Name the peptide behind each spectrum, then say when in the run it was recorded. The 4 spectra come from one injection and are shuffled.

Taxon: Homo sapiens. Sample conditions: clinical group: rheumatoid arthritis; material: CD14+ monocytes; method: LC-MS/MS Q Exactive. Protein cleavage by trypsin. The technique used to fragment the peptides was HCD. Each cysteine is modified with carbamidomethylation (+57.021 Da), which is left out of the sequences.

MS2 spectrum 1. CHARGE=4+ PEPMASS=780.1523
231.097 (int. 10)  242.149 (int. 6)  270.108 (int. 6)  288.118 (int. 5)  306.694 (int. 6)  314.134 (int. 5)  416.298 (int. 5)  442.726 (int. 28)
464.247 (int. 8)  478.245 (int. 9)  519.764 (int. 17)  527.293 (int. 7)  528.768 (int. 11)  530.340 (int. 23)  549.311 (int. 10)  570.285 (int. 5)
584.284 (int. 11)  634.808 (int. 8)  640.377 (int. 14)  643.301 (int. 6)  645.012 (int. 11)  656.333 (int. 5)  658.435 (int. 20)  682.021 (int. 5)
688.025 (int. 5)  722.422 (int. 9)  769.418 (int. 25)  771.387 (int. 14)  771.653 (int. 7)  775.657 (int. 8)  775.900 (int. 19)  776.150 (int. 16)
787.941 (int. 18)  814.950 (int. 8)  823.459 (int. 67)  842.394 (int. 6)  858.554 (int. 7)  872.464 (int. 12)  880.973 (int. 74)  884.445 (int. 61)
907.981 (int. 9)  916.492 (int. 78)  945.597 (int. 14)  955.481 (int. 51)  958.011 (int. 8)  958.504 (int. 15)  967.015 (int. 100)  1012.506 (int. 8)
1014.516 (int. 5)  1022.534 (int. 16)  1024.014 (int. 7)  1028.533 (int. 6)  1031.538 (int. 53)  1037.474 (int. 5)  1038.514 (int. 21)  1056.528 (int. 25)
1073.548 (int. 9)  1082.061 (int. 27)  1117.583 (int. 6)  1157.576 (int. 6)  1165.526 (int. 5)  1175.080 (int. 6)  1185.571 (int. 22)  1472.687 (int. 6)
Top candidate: LQRELEDATETADAMNREVSSLKNKLR (very high)
Marked peaks:
231.097 (int. 10)(internal-TE)  242.149 (int. 6)(b2)  270.108 (int. 6)(internal-DAT-H2O)  288.118 (int. 5)(internal-DAT)  306.694 (int. 6)(n/a)  314.134 (int. 5)(n/a)  416.298 (int. 5)(y3)  442.726 (int. 28)(b7++)
464.247 (int. 8)(n/a)  478.245 (int. 9)(b8++)  519.764 (int. 17)(b9-H2O++)  527.293 (int. 7)(b4)  528.768 (int. 11)(b9++)  530.340 (int. 23)(y4)  549.311 (int. 10)(y14+++)  570.285 (int. 5)(n/a)
584.284 (int. 11)(b10-H2O++)  634.808 (int. 8)(b11-H2O++)  640.377 (int. 14)(b5)  643.301 (int. 6)(n/a)  645.012 (int. 11)(y17+++)  656.333 (int. 5)(n/a)  658.435 (int. 20)(y5)  682.021 (int. 5)(n/a)
688.025 (int. 5)(y18+++)  722.422 (int. 9)(y12++)  769.418 (int. 25)(b6)  771.387 (int. 14)(n/a)  771.653 (int. 7)(n/a)  775.657 (int. 8)(parent-H2O++++)  775.900 (int. 19)(parent-NH3++++)  776.150 (int. 16)(parent-NH3++++ isotope)
787.941 (int. 18)(y13++)  814.950 (int. 8)(y14-NH3++)  823.459 (int. 67)(y14++)  842.394 (int. 6)(n/a)  858.554 (int. 7)(y7)  872.464 (int. 12)(y15-NH3++)  880.973 (int. 74)(y15++)  884.445 (int. 61)(b7)
907.981 (int. 9)(y16-NH3++)  916.492 (int. 78)(y16++)  945.597 (int. 14)(n/a)  955.481 (int. 51)(b8)  958.011 (int. 8)(y17-H2O++)  958.504 (int. 15)(y17-NH3++)  967.015 (int. 100)(y17++)  1012.506 (int. 8)(n/a)
1014.516 (int. 5)(n/a)  1022.534 (int. 16)(y18-H2O++)  1024.014 (int. 7)(n/a)  1028.533 (int. 6)(a9)  1031.538 (int. 53)(y18++)  1037.474 (int. 5)(b18++)  1038.514 (int. 21)(b9-H2O)  1056.528 (int. 25)(b9)
1073.548 (int. 9)(y19-NH3++)  1082.061 (int. 27)(y19++)  1117.583 (int. 6)(y20++)  1157.576 (int. 6)(a10)  1165.526 (int. 5)(b21-NH3++)  1175.080 (int. 6)(n/a)  1185.571 (int. 22)(b10)  1472.687 (int. 6)(b13)
RT (min): 62.0

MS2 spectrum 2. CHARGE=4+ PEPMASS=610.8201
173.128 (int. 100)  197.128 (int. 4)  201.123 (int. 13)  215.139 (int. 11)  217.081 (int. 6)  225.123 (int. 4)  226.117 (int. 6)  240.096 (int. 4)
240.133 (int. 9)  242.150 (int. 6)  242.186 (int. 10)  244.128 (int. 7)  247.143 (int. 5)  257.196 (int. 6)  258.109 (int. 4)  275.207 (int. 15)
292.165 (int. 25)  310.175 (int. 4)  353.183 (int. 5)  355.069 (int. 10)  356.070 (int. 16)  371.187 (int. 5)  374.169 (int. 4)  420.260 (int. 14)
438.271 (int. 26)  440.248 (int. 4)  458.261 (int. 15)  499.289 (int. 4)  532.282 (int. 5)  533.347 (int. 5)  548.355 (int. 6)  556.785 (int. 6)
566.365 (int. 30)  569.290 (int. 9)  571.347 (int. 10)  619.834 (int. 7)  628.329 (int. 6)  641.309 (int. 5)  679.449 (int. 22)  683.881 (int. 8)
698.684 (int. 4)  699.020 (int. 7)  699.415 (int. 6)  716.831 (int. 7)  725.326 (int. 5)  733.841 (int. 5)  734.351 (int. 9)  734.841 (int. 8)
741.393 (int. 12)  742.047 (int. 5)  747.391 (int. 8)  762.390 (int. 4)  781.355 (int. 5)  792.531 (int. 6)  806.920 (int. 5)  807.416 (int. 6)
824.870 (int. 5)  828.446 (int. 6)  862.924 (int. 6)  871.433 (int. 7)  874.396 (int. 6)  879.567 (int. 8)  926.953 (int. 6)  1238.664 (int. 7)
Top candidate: SLKELQEMDKDDESLIKYKK (very high)
Marked peaks:
173.128 (int. 100)(a2)  197.128 (int. 4)(n/a)  201.123 (int. 13)(b2)  215.139 (int. 11)(n/a)  217.081 (int. 6)(internal-ES)  225.123 (int. 4)(n/a)  226.117 (int. 6)(n/a)  240.096 (int. 4)(internal-QE-H2O)
240.133 (int. 9)(n/a)  242.150 (int. 6)(internal-LQ)  242.186 (int. 10)(internal-LK)  244.128 (int. 7)(internal-DK)  247.143 (int. 5)(n/a)  257.196 (int. 6)(y2-H2O)  258.109 (int. 4)(internal-QE)  275.207 (int. 15)(y2)
292.165 (int. 25)(internal-KY)  310.175 (int. 4)(n/a)  353.183 (int. 5)(n/a)  355.069 (int. 10)(n/a)  356.070 (int. 16)(n/a)  371.187 (int. 5)(n/a)  374.169 (int. 4)(n/a)  420.260 (int. 14)(y3-H2O)
438.271 (int. 26)(y3)  440.248 (int. 4)(b4-H2O)  458.261 (int. 15)(b4)  499.289 (int. 4)(internal-KELQ)  532.282 (int. 5)(n/a)  533.347 (int. 5)(internal-IKYK)  548.355 (int. 6)(y4-H2O)  556.785 (int. 6)(n/a)
566.365 (int. 30)(y4)  569.290 (int. 9)(n/a)  571.347 (int. 10)(b5)  619.834 (int. 7)(y10++)  628.329 (int. 6)(n/a)  641.309 (int. 5)(n/a)  679.449 (int. 22)(y5)  683.881 (int. 8)(y11++)
698.684 (int. 4)(n/a)  699.020 (int. 7)(n/a)  699.415 (int. 6)(n/a)  716.831 (int. 7)(b12++)  725.326 (int. 5)(n/a)  733.841 (int. 5)(n/a)  734.351 (int. 9)(n/a)  734.841 (int. 8)(n/a)
741.393 (int. 12)(y12++)  742.047 (int. 5)(n/a)  747.391 (int. 8)(y18+++)  762.390 (int. 4)(n/a)  781.355 (int. 5)(b13++)  792.531 (int. 6)(y6)  806.920 (int. 5)(y13++)  807.416 (int. 6)(y13++ isotope)
824.870 (int. 5)(b14++)  828.446 (int. 6)(b7)  862.924 (int. 6)(y14-NH3++)  871.433 (int. 7)(y14++)  874.396 (int. 6)(n/a)  879.567 (int. 8)(y7)  926.953 (int. 6)(y15-NH3++)  1238.664 (int. 7)(y10)
RT (min): 37.1

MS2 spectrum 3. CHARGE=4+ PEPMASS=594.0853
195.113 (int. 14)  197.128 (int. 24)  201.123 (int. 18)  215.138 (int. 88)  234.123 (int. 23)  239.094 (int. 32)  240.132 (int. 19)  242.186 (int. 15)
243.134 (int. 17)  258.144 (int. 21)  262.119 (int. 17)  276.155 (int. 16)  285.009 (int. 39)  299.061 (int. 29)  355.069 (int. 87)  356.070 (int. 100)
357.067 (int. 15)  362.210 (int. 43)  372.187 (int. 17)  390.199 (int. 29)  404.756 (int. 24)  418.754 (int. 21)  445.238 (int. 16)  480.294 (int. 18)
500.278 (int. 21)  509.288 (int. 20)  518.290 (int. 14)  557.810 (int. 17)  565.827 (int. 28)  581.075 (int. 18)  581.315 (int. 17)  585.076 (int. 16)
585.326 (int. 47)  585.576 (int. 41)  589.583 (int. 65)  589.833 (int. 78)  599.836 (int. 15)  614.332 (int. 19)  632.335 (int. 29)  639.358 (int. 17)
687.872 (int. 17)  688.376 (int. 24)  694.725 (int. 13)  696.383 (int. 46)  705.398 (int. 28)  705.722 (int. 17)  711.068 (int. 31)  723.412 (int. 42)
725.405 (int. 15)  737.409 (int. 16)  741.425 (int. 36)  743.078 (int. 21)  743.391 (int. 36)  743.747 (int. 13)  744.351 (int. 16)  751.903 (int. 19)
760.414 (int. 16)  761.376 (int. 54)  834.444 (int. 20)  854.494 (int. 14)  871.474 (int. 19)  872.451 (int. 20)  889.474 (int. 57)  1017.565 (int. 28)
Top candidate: ELVRKDLQNFLKKENKNEK (very high)
Marked peaks:
195.113 (int. 14)(n/a)  197.128 (int. 24)(n/a)  201.123 (int. 18)(n/a)  215.138 (int. 88)(a2)  234.123 (int. 23)(internal-NF-CO)  239.094 (int. 32)(n/a)  240.132 (int. 19)(n/a)  242.186 (int. 15)(internal-LK)
243.134 (int. 17)(b2)  258.144 (int. 21)(y2-H2O)  262.119 (int. 17)(internal-NF)  276.155 (int. 16)(y2)  285.009 (int. 39)(n/a)  299.061 (int. 29)(n/a)  355.069 (int. 87)(n/a)  356.070 (int. 100)(n/a)
357.067 (int. 15)(n/a)  362.210 (int. 43)(b6-H2O++)  372.187 (int. 17)(y3-H2O)  390.199 (int. 29)(y3)  404.756 (int. 24)(n/a)  418.754 (int. 21)(b7-H2O++)  445.238 (int. 16)(y7++)  480.294 (int. 18)(b4-H2O)
500.278 (int. 21)(y4-H2O)  509.288 (int. 20)(y8++)  518.290 (int. 14)(y4)  557.810 (int. 17)(n/a)  565.827 (int. 28)(y9++)  581.075 (int. 18)(n/a)  581.315 (int. 17)(n/a)  585.076 (int. 16)(n/a)
585.326 (int. 47)(n/a)  585.576 (int. 41)(n/a)  589.583 (int. 65)(parent-H2O++++)  589.833 (int. 78)(parent-NH3++++)  599.836 (int. 15)(n/a)  614.332 (int. 19)(y5-H2O)  632.335 (int. 29)(y5)  639.358 (int. 17)(y10++)
687.872 (int. 17)(y11-NH3++)  688.376 (int. 24)(y11-NH3++ isotope)  694.725 (int. 13)(n/a)  696.383 (int. 46)(y11++)  705.398 (int. 28)(n/a)  705.722 (int. 17)(n/a)  711.068 (int. 31)(y17+++)  723.412 (int. 42)(b6-H2O)
725.405 (int. 15)(n/a)  737.409 (int. 16)(n/a)  741.425 (int. 36)(b6)  743.078 (int. 21)(b18+++)  743.391 (int. 36)(n/a)  743.747 (int. 13)(n/a)  744.351 (int. 16)(y6-NH3)  751.903 (int. 19)(y12-NH3++)
760.414 (int. 16)(y12++)  761.376 (int. 54)(y6)  834.444 (int. 20)(n/a)  854.494 (int. 14)(b7)  871.474 (int. 19)(y7-H2O)  872.451 (int. 20)(y7-NH3)  889.474 (int. 57)(y7)  1017.565 (int. 28)(y8)
RT (min): 24.9

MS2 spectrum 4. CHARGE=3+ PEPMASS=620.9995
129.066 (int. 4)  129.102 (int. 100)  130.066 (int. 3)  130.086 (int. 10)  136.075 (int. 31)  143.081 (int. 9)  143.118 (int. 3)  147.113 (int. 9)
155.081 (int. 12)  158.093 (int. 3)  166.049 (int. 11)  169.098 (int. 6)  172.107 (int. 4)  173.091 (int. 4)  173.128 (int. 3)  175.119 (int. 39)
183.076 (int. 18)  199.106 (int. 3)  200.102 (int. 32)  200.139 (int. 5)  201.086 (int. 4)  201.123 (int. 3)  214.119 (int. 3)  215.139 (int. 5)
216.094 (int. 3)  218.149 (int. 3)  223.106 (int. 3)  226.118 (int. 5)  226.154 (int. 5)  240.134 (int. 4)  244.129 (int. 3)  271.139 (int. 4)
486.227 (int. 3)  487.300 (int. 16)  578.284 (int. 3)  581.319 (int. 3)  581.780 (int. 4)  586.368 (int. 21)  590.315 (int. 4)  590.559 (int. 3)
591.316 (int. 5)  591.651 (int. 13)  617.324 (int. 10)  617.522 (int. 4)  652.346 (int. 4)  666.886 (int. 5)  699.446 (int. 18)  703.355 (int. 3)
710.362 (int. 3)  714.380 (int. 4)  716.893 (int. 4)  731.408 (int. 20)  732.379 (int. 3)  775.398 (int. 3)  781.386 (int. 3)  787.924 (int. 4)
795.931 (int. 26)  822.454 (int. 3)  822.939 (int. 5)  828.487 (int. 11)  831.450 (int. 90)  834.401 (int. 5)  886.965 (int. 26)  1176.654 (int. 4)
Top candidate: AQAEERYGKELVQIAR (very high)
Marked peaks:
129.066 (int. 4)(n/a)  129.102 (int. 100)(n/a)  130.066 (int. 3)(n/a)  130.086 (int. 10)(n/a)  136.075 (int. 31)(Y immonium)  143.081 (int. 9)(n/a)  143.118 (int. 3)(n/a)  147.113 (int. 9)(n/a)
155.081 (int. 12)(n/a)  158.093 (int. 3)(y1-NH3)  166.049 (int. 11)(n/a)  169.098 (int. 6)(n/a)  172.107 (int. 4)(a2)  173.091 (int. 4)(internal-AE-CO)  173.128 (int. 3)(n/a)  175.119 (int. 39)(y1)
183.076 (int. 18)(b2-NH3)  199.106 (int. 3)(n/a)  200.102 (int. 32)(b2)  200.139 (int. 5)(n/a)  201.086 (int. 4)(internal-AE)  201.123 (int. 3)(n/a)  214.119 (int. 3)(n/a)  215.139 (int. 5)(n/a)
216.094 (int. 3)(n/a)  218.149 (int. 3)(n/a)  223.106 (int. 3)(n/a)  226.118 (int. 5)(n/a)  226.154 (int. 5)(n/a)  240.134 (int. 4)(n/a)  244.129 (int. 3)(n/a)  271.139 (int. 4)(b3)
486.227 (int. 3)(internal-AEER)  487.300 (int. 16)(y4)  578.284 (int. 3)(n/a)  581.319 (int. 3)(n/a)  581.780 (int. 4)(b10++)  586.368 (int. 21)(y5)  590.315 (int. 4)(n/a)  590.559 (int. 3)(n/a)
591.316 (int. 5)(n/a)  591.651 (int. 13)(n/a)  617.324 (int. 10)(n/a)  617.522 (int. 4)(n/a)  652.346 (int. 4)(n/a)  666.886 (int. 5)(y11++)  699.446 (int. 18)(y6)  703.355 (int. 3)(n/a)
710.362 (int. 3)(n/a)  714.380 (int. 4)(n/a)  716.893 (int. 4)(n/a)  731.408 (int. 20)(y12++)  732.379 (int. 3)(n/a)  775.398 (int. 3)(n/a)  781.386 (int. 3)(n/a)  787.924 (int. 4)(n/a)
795.931 (int. 26)(y13++)  822.454 (int. 3)(y14-H2O++)  822.939 (int. 5)(y14-NH3++)  828.487 (int. 11)(y7)  831.450 (int. 90)(y14++)  834.401 (int. 5)(n/a)  886.965 (int. 26)(y15-NH3++)  1176.654 (int. 4)(y10)
RT (min): 32.4